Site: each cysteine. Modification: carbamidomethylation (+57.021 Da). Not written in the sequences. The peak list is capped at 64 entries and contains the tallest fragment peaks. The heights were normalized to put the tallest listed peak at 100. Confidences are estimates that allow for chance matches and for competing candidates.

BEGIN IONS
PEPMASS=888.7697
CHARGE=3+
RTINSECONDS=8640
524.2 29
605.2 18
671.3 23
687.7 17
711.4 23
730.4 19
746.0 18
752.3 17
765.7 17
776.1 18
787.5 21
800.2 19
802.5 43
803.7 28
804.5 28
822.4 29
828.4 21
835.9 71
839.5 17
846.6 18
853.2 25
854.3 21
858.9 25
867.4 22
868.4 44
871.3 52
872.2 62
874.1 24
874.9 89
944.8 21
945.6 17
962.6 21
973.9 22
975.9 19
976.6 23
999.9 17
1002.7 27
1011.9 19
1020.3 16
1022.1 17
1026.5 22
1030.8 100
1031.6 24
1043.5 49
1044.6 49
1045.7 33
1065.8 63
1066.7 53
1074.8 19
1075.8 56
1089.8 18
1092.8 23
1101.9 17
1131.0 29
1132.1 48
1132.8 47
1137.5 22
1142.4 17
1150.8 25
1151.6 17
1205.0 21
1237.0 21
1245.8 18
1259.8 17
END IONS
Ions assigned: [(1043.5, "y(9)"), (871.3, "y(15)^2"), (1030.8, "y(19)^2"), (605.2, "b(5)"), (1065.8, "b(19)^2"), (1150.8, "b(21)^2"), (1259.8, "b(23)^2"), (1026.5, "y(9)-17"), (802.5, "b(15)-18^2")]
Best hit: [Carbamyl]-TIFEAGGGFVQDRSIYEDTGIFAK
Confidence: 35%
Other possibilities: none

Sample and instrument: This one is from Bacillus subtilis subsp. subtilis str. 168. Experimental condition: strain: 168 trp+; material: cells; extract: Lys-C digest; method: LTQ Orbitrap Elite, CID. The data were collected using CID fragmentation. MS2 resolution: low (0.5 m/z tolerance).